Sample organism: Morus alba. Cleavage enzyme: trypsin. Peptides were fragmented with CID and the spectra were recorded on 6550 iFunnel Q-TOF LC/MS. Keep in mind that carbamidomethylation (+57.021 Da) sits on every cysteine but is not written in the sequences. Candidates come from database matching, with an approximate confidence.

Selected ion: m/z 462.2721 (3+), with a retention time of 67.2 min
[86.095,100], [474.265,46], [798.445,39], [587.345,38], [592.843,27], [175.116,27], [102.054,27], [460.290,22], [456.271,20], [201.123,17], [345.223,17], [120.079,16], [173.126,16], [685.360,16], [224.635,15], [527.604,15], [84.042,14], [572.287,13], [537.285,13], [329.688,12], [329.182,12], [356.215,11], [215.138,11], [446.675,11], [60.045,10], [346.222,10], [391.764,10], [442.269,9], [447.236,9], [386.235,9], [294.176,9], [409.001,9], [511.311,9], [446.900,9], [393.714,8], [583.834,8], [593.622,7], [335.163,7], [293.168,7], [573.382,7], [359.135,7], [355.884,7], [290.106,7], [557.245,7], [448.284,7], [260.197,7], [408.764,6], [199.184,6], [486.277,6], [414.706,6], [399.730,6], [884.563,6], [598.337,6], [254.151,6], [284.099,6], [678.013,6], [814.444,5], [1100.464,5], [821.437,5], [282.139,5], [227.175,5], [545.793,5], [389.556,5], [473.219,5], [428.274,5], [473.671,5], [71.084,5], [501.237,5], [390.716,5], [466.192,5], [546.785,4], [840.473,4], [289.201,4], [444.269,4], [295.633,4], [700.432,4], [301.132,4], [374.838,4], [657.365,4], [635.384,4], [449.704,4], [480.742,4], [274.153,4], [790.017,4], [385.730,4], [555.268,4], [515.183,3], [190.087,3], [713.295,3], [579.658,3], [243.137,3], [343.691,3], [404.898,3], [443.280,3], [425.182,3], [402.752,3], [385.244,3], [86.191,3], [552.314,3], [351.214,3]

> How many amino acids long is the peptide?
Residues: 12.

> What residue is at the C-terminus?
Arginine, written R.

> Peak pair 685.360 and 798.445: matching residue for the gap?
For a gap of 113.085, the match is leucine or isoleucine (L/I), with residue mass 113.084.

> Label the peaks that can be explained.
175.116: y1, 345.223: y3, 474.265: y4, 587.345: y5, 294.176: y5^2, 700.432: y6, 884.563: y8, 511.311: y9^2, 592.843: y10^2, 201.123: b2, 501.237: b4, 572.287: b5, 685.360: b6, 798.445: b7, 399.730: b7^2, 456.271: b8^2, 583.834: y10-H2O^2, 390.716: b7-H2O^2, 60.045: a1, 173.126: a2, 657.365: a6, 227.175: LL internal, 356.215: LLE internal, 86.095: imm. L/I, 102.054: imm. E

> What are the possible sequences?
1. SLYHALLLEGIR - almost certain, 99%

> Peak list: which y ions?
y1, y3, y4, y5, y6, y8, y9 and y10.